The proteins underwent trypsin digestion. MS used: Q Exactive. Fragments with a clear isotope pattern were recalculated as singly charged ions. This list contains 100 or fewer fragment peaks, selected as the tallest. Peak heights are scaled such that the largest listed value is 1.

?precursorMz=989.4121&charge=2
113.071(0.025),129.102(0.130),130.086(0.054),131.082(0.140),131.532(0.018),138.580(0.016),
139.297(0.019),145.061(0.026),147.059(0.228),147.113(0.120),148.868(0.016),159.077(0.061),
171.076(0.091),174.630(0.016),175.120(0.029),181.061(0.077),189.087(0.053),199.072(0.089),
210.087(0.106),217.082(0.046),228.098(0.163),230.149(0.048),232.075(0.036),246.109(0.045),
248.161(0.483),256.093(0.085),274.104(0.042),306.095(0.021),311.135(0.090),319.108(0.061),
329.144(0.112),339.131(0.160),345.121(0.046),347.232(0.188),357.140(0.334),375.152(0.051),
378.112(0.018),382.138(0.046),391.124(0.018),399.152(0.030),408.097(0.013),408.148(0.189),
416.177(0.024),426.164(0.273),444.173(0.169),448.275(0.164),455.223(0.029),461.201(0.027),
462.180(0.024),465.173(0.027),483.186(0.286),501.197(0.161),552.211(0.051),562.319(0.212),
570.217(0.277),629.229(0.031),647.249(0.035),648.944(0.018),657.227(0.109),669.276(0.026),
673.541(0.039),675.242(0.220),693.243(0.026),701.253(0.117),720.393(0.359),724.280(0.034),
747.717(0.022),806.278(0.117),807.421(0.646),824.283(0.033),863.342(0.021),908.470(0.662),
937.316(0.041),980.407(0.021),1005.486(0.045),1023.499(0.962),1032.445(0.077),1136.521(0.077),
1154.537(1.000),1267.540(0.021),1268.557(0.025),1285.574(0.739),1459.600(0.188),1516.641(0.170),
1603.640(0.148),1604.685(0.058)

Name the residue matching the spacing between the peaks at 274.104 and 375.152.
The gap is 101.048, which matches threonine (T), residue mass 101.048.

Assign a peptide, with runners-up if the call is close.
ESGTSGC(+71.04)MMDTSGTNTVTK (90%)

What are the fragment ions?
y1-18 129.10, y1-17 130.09, int(GT-28) 131.08, int(SG) 145.06, y1 147.11, int(GT) 159.08, a2 189.09, b2-18 199.07, b2 217.08, y2-18 230.15, int(GC(+71.04)) 232.08, a3 246.11, y2 248.16, b3-18 256.09, b3 274.10, int(C(+71.04)M) 306.10, int(SGC(+71.04)) 319.11, y3 347.23, b4-18 357.14, b4 375.15, b5-18 444.17, y4 448.28, b5 462.18, b6-18 501.20, y5 562.32, b7-18 675.24, b7 693.24, y7 720.39, b8-18 806.28, y8 807.42, b8 824.28, y9 908.47, b9-18 937.32, parent-18(2+) 980.41, y10-18 1005.49, y10 1023.50, y11-18 1136.52, y11 1154.54, y12-17 1268.56, y12 1285.57, y13 1459.60, y14 1516.64

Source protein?
Variant surface glycoprotein MITAT 1.2 (P26332), residues 143 to 161.

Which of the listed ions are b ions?
b2, b3, b4, b5, b7 and b8.